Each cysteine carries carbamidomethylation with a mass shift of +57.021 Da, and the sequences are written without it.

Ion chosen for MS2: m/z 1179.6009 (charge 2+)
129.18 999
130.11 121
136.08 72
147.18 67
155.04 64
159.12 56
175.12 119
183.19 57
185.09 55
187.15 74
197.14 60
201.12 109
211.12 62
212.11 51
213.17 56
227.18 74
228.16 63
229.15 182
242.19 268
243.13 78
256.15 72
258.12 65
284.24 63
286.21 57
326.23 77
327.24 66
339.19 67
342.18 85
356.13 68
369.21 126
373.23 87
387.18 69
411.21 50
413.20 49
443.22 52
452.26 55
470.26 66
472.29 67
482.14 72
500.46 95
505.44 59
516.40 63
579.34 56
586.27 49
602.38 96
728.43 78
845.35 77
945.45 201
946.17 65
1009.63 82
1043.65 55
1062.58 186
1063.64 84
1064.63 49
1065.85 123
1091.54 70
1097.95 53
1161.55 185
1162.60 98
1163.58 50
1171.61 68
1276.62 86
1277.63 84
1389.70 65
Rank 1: LDLKPGMTLLDVGCGWGGALER
How sure: 90%
Modified residues: only the fixed ones
Elemental formula: C103H168N28O31S2
Error: +0.0 ppm
Intensity explained: 33%
Cleavages seen: 10 of 21
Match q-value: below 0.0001
Protein's organism: Mycolicibacterium smegmatis
Observed mass: 2357.187 Da
Matched peaks:
| m/z | ion |
|---|---|
| 945.45 | y18^2 |
| 1062.58 | y10 |
| 1161.55 | y11 |
| 229.15 | b2 |
| 1065.85 | y20^2 |
| 175.12 | y1 |
| 201.12 | a2 |
| 1162.60 | y11 iso1 |
| 602.38 | y6 |
| 1276.62 | y12 |
| 342.18 | b3 |
| 1063.64 | y10 iso1 |
| 1277.63 | y12 iso1 |
| 845.35 | y8 |
| 1389.70 | y13 |
| 211.12 | b2-H2O |
| 286.21 | y2-H2O |
| 159.12 | Imm-W |
| 452.26 | b4-H2O |

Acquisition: The sample comes from Mycolicibacterium smegmatis. Cells grown in 7H9 to OD600 0.8, lysed by lysozyme, bead-beating and sonication; proteins run briefly on SDS-PAGE, in-gel trypsin digestion; nanoLC on Orbitrap Fusion, HCD, label-free. Experimental condition: material: whole cells; medium: Middlebrook 7H9; time: mid-exponential phase (OD600 0.8); genotype: wild type. For digestion, trypsin was used. MS instrument: Orbitrap Fusion. Expect fragment mass errors of up to 0.5 m/z.